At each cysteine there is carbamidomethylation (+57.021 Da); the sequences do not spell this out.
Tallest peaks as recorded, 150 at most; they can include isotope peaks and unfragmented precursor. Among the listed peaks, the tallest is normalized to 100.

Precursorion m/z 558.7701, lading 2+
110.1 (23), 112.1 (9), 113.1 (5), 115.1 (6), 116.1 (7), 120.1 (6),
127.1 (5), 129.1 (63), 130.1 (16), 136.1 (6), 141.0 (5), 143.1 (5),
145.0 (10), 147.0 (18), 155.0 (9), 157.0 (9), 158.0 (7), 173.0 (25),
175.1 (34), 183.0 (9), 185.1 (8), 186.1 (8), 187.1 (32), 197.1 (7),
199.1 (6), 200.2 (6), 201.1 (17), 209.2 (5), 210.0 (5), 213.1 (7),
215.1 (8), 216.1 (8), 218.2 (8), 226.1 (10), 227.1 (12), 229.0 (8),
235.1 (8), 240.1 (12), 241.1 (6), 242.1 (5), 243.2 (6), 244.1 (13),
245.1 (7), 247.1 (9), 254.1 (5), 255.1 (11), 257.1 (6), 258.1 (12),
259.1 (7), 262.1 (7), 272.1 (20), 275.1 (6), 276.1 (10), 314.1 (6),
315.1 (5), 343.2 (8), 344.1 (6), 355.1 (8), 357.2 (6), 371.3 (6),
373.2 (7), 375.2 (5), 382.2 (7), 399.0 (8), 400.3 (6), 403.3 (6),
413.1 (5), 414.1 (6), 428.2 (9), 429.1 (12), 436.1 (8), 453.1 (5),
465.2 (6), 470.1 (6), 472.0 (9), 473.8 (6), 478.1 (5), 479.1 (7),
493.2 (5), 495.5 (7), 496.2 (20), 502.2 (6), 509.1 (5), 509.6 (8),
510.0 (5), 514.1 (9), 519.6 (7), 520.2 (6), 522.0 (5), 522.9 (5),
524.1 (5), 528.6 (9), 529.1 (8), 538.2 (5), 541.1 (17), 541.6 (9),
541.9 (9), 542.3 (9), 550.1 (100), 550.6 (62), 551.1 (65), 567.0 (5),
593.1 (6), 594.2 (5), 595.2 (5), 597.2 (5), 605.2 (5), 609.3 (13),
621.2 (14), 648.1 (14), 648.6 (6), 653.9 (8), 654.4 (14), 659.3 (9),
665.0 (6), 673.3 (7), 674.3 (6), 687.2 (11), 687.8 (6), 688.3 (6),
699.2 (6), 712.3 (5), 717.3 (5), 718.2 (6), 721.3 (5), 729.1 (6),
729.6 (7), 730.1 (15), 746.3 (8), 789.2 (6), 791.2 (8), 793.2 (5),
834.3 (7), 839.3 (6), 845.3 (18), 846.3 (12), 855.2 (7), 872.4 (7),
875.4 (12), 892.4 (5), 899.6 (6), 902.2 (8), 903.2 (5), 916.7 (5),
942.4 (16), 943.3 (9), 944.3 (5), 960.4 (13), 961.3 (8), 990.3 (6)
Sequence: RDWYPHSR
Confidence: high, 99%
Next best: none found
Formula: C50H69N17O13; Intensity explained: 32%; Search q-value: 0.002; Species: Homo sapiens; Residues whose order the peaks leave open: none
Annotated peaks: 550.1 -> parent-H2O++, 129.1 -> a1+, 550.6 -> parent-NH3++, 175.1 -> y1+, 110.1 -> imm H, 272.1 -> b2+, 496.2 -> y4+, 845.3 -> y6+, 942.4 -> b7+, 621.2 -> b4+, 960.4 -> y7+, 244.1 -> a2+ or y2-H2O+, 846.3 -> y6+ M+1, 255.1 -> b2-NH3+, 157.0 -> y1-H2O+, 943.3 -> b7+ M+1, 659.3 -> y5+, 399.0 -> y3+, 961.3 -> y7+ M+1, 262.1 -> y2+, 136.1 -> imm Y, 254.1 -> b2-H2O+

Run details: Species: Homo sapiens. Conditions of this sample: material: cervical cytology cells (ThinPrep liquid-based sample); method: Orbitrap Fusion Lumos, DDA. Digestion protease: trypsin. Fragment masses are of low resolution, good to about 0.5 m/z.